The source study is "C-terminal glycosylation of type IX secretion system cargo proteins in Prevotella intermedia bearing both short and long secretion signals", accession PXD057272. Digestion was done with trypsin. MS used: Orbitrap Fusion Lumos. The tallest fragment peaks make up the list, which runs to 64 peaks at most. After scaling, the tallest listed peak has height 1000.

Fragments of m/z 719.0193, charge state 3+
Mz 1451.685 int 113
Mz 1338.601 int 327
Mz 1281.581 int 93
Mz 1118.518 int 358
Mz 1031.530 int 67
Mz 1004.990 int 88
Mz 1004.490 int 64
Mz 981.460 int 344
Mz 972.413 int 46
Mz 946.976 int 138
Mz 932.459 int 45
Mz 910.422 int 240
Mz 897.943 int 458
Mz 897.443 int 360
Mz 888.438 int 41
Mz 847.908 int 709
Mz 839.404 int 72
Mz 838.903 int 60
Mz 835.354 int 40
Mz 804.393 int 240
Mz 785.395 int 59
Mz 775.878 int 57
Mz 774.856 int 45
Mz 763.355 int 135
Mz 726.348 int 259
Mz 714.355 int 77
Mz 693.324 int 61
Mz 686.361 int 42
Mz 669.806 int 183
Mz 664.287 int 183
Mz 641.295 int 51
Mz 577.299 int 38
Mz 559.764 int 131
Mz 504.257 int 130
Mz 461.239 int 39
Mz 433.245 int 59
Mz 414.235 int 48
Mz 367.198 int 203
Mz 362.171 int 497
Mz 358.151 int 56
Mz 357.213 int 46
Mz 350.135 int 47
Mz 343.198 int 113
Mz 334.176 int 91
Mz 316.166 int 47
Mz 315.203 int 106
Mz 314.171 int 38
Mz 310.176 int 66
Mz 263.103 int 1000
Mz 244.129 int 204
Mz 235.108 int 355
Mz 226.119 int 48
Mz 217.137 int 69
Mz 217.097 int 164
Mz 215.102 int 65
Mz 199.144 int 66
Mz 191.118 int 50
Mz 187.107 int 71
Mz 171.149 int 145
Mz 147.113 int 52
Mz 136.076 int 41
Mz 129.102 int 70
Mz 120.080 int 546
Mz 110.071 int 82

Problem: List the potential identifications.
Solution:
  FDVVSGVIGYHAFVC(+57.02)HGYK, probability 99%

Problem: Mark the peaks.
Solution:
110.071,Imm-H
120.080,Imm-F
129.102,y1-H2O
136.076,Imm-Y
147.113,y1
171.149,VV-CO internal
187.107,VS internal
199.144,VV internal
215.102,DV internal
226.119,VSG-H2O internal
235.108,a2
244.129,VSG internal
263.103,b2
310.176,y2
314.171,DVV internal
334.176,a3
343.198,VVSG internal
357.213,SGVI internal
358.151,GYH internal
362.171,b3
367.198,y3
433.245,a4
461.239,b4
504.257,y4
559.764,y9 2+
641.295,y10 2+
664.287,y5
669.806,y11 2+
726.348,y12 2+
763.355,y6
775.878,y13 2+
804.393,y14 2+
838.903,y15-H2O 2+
839.404,y15-H2O 2+ isotope
847.908,y15 2+
888.438,y16-H2O 2+
897.443,y16 2+
897.943,y16 2+ isotope
910.422,y7
946.976,y17 2+
981.460,y8
1004.490,y18 2+
1004.990,y18 2+ isotope
1118.518,y9
1281.581,y10
1338.601,y11
1451.685,y12

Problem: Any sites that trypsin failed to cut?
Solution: No.

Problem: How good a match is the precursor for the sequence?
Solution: The error is +0.2 ppm relative to the theoretical m/z of 719.0192.

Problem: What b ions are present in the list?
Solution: b2, b3 and b4.